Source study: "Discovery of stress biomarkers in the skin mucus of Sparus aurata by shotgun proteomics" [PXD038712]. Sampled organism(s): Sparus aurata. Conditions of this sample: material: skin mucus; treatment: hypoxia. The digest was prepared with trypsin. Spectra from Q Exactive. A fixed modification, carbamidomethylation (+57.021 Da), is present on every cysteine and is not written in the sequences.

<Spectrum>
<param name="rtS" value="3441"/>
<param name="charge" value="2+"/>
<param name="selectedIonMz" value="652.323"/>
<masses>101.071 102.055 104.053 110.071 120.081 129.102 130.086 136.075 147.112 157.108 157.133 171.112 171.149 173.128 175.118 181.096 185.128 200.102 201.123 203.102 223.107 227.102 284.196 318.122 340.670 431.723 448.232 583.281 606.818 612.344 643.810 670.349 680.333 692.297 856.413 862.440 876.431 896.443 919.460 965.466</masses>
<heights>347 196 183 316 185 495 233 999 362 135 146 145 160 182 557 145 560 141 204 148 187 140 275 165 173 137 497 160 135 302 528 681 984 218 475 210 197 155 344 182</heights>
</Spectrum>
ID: RNLLDEDLCR 90%
Formula: C52H90N18O19S; Monoisotopic mass: 1302.6350 Da; Bonds covered: 3 of 9; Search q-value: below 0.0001; Protein: Desmoplakin b (LOC115591463, A0A671W225); Organism: Sparus aurata; Observed mass: 1302.631 Da
Fragment assignments:
- 175.118: y1
- 643.810: precursor-NH3^2
- 448.232: y3
- 856.413: b7
- 612.344: b5
- 692.297: y5
- 102.055: imm(E)
- 318.122: y2-NH3
- 157.108: y1-H2O